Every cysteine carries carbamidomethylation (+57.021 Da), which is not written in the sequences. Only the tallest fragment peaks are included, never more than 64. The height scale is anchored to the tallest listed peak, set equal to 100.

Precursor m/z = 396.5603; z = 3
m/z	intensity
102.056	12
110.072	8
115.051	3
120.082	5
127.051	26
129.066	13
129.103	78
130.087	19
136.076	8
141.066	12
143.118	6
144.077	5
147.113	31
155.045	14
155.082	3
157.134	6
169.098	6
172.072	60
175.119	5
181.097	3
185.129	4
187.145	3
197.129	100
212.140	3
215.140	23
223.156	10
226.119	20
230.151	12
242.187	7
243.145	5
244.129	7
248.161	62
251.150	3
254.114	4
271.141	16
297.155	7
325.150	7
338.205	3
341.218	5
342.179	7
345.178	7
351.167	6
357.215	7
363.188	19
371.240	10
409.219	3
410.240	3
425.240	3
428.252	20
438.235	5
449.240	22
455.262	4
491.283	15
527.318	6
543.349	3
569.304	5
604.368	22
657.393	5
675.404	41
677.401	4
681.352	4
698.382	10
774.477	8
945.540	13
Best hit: ELGNVALKDTK (almost certain, 99%)
Calculated monoisotopic mass: 1186.6558 Da
Precursor error: +2.8 ppm
Matched intensity: 48%
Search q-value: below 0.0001
Neutral mass: 1186.659 Da
Explained peaks:
102.056	12	a1+
110.072	8	?
115.051	3	?
120.082	5	?
127.051	26	?
129.066	13	?
129.103	78	y1-H2O+
130.087	19	y1-NH3+
136.076	8	?
141.066	12	?
143.118	6	?
144.077	5	?
147.113	31	y1+
155.045	14	?
155.082	3	?
157.134	6	?
169.098	6	?
172.072	60	?
175.119	5	?
181.097	3	?
185.129	4	?
187.145	3	?
197.129	100	?
212.140	3	?
215.140	23	a2+
223.156	10	?
226.119	20	?
230.151	12	y2-H2O+
242.187	7	?
243.145	5	?
244.129	7	?
248.161	62	y2+
251.150	3	?
254.114	4	?
271.141	16	internal GNV
297.155	7	?
325.150	7	?
338.205	3	y6++
341.218	5	?
342.179	7	internal GNVA
345.178	7	y3-H2O+
351.167	6	?
357.215	7	internal LKD
363.188	19	y3+
371.240	10	?
409.219	3	?
410.240	3	?
425.240	3	?
428.252	20	internal ALKD
438.235	5	?
449.240	22	?
455.262	4	?
491.283	15	y4+
527.318	6	?
543.349	3	?
569.304	5	?
604.368	22	y5+
657.393	5	y6-H2O+
675.404	41	y6+
677.401	4	?
681.352	4	?
698.382	10	?
774.477	8	y7+
945.540	13	y9+

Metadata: Conditions of this sample: material: cell pellet. The peptides come from proteins digested with trypsin. Instrument | Q Exactive.